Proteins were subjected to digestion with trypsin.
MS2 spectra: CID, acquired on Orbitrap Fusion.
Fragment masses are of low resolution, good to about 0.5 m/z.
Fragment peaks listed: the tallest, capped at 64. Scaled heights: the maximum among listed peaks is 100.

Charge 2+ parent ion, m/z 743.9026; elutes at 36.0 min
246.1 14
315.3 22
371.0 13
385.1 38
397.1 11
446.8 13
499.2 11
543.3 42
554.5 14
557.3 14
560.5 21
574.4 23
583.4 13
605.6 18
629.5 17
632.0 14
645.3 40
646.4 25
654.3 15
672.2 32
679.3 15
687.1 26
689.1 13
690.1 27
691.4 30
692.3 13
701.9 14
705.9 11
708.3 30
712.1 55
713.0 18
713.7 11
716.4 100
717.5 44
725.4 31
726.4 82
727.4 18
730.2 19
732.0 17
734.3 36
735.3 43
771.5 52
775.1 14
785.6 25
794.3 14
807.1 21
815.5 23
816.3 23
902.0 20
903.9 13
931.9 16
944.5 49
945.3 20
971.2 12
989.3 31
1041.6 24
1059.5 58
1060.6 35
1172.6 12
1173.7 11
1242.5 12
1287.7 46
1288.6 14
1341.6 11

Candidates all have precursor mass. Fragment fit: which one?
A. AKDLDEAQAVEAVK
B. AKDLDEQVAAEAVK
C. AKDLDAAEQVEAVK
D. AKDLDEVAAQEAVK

Option D.

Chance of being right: 99%
Fragment assignments: 246.1 y2, 315.3 b3, 543.3 b5, 557.3 y5-NH3, 574.4 y5, 645.3 y6, 654.3 b6-H2O, 672.2 b6, 708.3 y13^2, 716.4 y7, 717.5 y7 13C, 735.3 p-H2O^2, 771.5 b7, 815.5 y8, 944.5 y9, 945.3 y9 13C, 1041.6 b10, 1059.5 y10, 1060.6 y10 13C, 1172.6 y11, 1287.7 y12, 1288.6 y12 13C